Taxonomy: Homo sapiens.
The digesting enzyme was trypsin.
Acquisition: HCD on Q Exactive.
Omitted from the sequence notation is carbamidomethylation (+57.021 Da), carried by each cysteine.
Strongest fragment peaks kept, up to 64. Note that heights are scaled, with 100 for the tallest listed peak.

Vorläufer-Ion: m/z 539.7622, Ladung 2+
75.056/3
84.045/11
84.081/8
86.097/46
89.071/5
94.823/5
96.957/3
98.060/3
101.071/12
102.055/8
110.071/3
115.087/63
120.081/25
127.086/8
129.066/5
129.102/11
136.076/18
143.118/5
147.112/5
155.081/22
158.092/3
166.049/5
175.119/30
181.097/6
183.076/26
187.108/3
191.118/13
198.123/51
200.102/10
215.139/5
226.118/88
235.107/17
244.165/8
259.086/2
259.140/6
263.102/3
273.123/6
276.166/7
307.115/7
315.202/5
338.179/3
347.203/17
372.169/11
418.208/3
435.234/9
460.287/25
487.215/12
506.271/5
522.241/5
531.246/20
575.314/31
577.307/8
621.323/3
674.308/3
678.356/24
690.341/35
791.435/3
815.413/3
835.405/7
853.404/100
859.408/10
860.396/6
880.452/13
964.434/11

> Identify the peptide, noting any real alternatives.
1. [Delta:H(2)C(2)]-AQYDDIATR [85%]
2. anything else [15%]

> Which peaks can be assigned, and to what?
175.119 (y1 +R), 276.166 (y2 +T), 347.203 (y3 +A), 460.287 (y4 +I), 575.314 (y5 +D), 690.341 (y6 +D), 853.404 (y7 +Y), 98.060 (b1 +[Delta:H(2)C(2)]-A), 226.118 (b2 +Q), 158.092 (y1-NH3), 259.140 (y2-NH3), 964.434 (y8-NH3), 198.123 (a2), 531.246 (precursor-NH3++), 84.045 (imm. Q-NH3), 86.097 (imm. L/I), 101.071 (imm. Q), 136.076 (imm. Y)